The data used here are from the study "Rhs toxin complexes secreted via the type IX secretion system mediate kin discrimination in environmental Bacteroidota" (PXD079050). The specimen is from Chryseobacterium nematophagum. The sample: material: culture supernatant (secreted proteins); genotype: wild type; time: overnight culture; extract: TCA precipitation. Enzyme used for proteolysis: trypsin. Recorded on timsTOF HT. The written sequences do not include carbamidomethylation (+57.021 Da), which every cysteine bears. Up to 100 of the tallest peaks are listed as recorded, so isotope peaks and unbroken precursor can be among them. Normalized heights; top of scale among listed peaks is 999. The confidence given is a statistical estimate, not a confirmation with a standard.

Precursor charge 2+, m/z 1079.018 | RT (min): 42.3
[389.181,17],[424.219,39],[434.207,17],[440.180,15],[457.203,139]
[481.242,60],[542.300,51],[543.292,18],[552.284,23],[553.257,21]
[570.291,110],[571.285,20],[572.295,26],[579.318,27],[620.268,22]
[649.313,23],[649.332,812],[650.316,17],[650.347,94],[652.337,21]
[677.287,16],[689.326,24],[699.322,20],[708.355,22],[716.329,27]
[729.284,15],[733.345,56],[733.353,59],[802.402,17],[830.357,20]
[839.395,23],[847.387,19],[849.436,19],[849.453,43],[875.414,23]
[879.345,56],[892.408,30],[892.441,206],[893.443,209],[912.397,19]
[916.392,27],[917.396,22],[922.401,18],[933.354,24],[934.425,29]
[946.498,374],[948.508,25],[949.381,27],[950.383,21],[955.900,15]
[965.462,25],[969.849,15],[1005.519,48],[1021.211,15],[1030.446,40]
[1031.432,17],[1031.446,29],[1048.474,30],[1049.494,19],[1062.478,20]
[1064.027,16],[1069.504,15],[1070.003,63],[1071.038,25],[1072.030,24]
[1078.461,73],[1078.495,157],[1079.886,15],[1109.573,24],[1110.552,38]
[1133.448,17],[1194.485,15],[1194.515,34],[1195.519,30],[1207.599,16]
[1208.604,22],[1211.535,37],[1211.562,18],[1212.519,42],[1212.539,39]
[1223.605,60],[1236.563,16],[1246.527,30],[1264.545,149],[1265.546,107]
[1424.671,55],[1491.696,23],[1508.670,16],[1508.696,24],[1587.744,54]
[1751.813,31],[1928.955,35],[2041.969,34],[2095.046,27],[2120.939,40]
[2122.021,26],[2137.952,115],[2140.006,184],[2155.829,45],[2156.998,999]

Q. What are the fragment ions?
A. 389.181 -> int(PAGY); 424.219 -> y4; 440.180 -> b4-NH3; 457.203 -> b4; 481.242 -> y5; 552.284 -> y6; 553.257 -> b5-NH3; 570.291 -> b5; 649.332 -> y7; 716.329 -> b6-NH3; 733.353 -> b6; 830.357 -> b7-NH3; 847.387 -> b7; 849.453 -> y9; 934.425 -> b8; 946.498 -> y10; 1030.446 -> b9-H2O; 1031.432 -> b9-NH3; 1031.446 -> b9-H2O iso1; 1048.474 -> b9; 1070.003 -> precursor-H2O++; 1109.573 -> y11; 1194.515 -> b10-NH3; 1195.519 -> b10-NH3 iso1; 1211.535 -> b10; 1212.539 -> b10 iso1; 1223.605 -> y12; 1424.671 -> y14; 1491.696 -> b13-NH3; 1508.696 -> b13; 1587.744 -> y15; 1928.955 -> y18

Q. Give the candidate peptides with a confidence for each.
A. NNIDIYNSNYPSLPAGYGGK
Confidence: 0.99

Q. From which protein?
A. RHS repeat protein (D1631_08405, A0A3M7TEC9), residues 138 to 157; number of other genes with the same peptide: 1.